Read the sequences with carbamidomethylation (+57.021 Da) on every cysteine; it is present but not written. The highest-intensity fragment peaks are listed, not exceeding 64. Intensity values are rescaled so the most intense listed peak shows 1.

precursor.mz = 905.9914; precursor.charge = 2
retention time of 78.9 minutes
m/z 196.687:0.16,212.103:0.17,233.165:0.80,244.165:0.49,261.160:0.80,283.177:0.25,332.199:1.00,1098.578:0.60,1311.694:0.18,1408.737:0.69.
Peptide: FIAAPGGVGGLGNAALSNPK
Confidence: 90%
Other possibilities: none
Mods: none
Formula: C81H131N23O24
Calculated mass: 1809.9737 Da
Precursor error: -3.0 ppm
Intensity explained: 92%
Bonds covered: 6 of 19
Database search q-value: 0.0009
Measured neutral mass: 1809.968 Da
Residues the ladder does not order: F1-I2, G6-V8, G9-N18, P19-K20
Fragment matches: internal NP = 212.103, a_2 = 233.165, y_2 = 244.165, b_2 = 261.160, b_3 = 332.199, y_12 = 1098.578, y_15 = 1311.694, y_16 = 1408.737

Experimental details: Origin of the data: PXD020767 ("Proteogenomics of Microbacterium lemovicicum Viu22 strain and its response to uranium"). Organism(s): Microbacterium sp. LEw-1055. Experimental condition: strain: Viu22. Protease used: trypsin. Instrument = Q Exactive HF.